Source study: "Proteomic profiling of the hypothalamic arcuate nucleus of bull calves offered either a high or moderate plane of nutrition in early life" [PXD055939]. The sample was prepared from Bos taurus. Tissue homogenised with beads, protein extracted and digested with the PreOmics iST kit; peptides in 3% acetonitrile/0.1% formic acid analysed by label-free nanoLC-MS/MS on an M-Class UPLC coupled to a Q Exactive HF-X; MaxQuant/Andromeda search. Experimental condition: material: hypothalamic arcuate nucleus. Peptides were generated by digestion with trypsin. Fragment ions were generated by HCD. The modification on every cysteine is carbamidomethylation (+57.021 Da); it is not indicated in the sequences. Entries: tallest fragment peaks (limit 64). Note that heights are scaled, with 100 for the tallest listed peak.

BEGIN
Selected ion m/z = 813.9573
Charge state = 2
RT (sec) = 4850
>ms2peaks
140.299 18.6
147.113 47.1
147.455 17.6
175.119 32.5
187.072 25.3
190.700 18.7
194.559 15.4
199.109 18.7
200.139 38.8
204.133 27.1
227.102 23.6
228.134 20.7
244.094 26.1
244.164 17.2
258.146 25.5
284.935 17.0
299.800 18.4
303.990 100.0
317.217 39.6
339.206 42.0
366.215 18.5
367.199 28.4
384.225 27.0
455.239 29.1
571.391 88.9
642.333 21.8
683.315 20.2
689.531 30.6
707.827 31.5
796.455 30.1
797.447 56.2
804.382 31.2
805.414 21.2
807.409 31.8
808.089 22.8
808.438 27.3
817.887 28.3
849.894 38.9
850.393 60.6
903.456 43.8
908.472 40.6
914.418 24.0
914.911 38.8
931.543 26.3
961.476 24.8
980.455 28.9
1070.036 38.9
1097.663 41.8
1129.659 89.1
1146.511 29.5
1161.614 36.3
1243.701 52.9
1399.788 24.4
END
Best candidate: QVGVNPTSIDSVIIGK
Certainty: fairly high
Modifications: none
Molecular formula: C71H123N19O24
Theoretical neutral mass: 1625.8988 Da
Precursor error: +0.7 ppm
Cleavages seen: 7 of 15
Neutral mass: 1625.900 Da
Order not shown by the fragments: Q1-V2, G3-V4, P6-T7, S8-I13
Assigned peaks:
ion	m/z
y1+	147.113
a2+	200.139
y2+	204.133
b2+	228.134
y3+	317.217
b4-H2O+	366.215
b4-NH3+	367.199
b4+	384.225
y9+	931.543
y11+	1129.659
y12+	1243.701
y14+	1399.788